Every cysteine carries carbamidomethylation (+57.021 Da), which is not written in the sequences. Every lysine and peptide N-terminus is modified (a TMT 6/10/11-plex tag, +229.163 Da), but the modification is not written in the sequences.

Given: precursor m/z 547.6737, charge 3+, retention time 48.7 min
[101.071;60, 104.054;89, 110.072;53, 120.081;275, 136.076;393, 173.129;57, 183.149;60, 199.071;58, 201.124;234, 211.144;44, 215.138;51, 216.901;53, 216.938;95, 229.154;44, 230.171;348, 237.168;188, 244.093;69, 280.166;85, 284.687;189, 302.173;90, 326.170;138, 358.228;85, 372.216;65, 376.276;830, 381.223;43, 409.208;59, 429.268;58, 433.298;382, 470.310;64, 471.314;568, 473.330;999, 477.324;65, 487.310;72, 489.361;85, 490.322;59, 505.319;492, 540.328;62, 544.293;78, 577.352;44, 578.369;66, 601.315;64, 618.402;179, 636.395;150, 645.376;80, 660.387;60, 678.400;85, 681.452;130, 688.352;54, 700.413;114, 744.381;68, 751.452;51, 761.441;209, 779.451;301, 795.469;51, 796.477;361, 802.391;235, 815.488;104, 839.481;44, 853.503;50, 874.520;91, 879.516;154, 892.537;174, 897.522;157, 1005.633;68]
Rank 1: FLSTTIIYPK, high
Chemical formula: C74[13C]8H131N13[15N]2O19; Share of listed intensity explained: 45%; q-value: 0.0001; Neutral mass: 1639.999 Da; Stretches of unproven order: F1-L2
Fragment matches:
m/z 376.276: y(1)+
m/z 473.330: y(2)+
m/z 237.168: y(2)++
m/z 636.395: y(3)+
m/z 490.322: b(2)+
m/z 577.352: b(3)+
m/z 678.400: b(4)+
m/z 779.451: b(5)+
m/z 892.537: b(6)+
m/z 1005.633: b(7)+
m/z 660.387: b(4)-H2O+
m/z 761.441: b(5)-H2O+
m/z 874.520: b(6)-H2O+
m/z 751.452: a(5)+
m/z 302.173: int. LST
m/z 120.081: imm(F)
m/z 136.076: imm(Y)
m/z 230.171: tag ion
Further peaks fit a co-eluting peptide: AQDGSNPLSLQDLIEK, charge 4, m/z 547.31; its peaks: b(2)+ 429.268, y(2)+ 505.319, b(3)+ 544.293, b(4)+ 601.315, y(3)+ 618.402, b(5)+ 688.352, b(6)+ 802.391

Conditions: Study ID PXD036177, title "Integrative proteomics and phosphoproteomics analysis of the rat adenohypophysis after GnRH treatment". The sample under study is from Rattus norvegicus. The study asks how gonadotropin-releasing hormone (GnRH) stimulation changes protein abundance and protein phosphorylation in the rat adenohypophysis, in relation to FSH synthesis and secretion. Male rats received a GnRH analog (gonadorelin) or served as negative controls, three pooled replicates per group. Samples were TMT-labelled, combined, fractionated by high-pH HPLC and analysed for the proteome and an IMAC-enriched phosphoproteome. Sample details: material: adenohypophysis; multiplexed conditions: negative control and GnRH (gonadorelin) treated. The proteins underwent trypsin digestion. Instrument: Q Exactive HF; fragmentation: HCD.